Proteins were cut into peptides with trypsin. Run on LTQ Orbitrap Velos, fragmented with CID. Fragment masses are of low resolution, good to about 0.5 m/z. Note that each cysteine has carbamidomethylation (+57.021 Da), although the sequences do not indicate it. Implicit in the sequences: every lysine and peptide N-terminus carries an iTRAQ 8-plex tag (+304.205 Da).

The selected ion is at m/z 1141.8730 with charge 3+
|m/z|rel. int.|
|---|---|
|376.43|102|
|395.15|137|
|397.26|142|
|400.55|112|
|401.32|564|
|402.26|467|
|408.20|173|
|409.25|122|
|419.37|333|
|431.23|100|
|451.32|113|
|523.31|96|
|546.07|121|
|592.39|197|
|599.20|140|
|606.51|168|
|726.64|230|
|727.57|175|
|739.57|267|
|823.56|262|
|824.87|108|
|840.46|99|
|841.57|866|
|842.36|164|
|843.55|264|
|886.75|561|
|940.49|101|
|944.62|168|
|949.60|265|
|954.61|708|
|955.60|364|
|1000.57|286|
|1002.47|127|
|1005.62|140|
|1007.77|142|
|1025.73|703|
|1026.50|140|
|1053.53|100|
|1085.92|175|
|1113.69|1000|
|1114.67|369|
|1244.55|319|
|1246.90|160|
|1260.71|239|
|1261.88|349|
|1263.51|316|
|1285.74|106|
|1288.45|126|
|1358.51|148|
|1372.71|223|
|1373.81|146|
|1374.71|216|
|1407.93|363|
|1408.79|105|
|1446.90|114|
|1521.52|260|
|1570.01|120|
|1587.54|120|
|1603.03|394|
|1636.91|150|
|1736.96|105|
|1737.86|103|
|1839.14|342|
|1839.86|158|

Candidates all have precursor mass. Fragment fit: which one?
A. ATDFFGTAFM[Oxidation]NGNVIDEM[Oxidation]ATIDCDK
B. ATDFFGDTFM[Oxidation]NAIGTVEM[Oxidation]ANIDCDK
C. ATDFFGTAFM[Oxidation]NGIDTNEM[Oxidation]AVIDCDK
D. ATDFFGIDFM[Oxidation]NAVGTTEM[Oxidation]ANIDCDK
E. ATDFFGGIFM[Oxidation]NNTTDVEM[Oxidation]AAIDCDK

Candidate E. Per candidate, the matched b and y ions number 9 for A, 8 for B, 10 for C, 9 for D and 16 for E.

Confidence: 0.99
Peak labels:
m/z 376.43: b1+
m/z 451.32: y1+
m/z 592.39: b3+
m/z 726.64: y3+
m/z 739.57: b4+
m/z 823.56: y4-H2O+
m/z 841.57: y4+
m/z 886.75: b5+
m/z 954.61: y5+
m/z 955.60: y5+ isotope
m/z 1000.57: b7+
m/z 1025.73: y6+
m/z 1113.69: b8+
m/z 1114.67: b8+ isotope
m/z 1260.71: b9+
m/z 1372.71: y9+
m/z 1373.81: y9+ isotope
m/z 1407.93: b10+
m/z 1408.79: b10+ isotope
m/z 1736.96: b13+
m/z 1737.86: b13+ isotope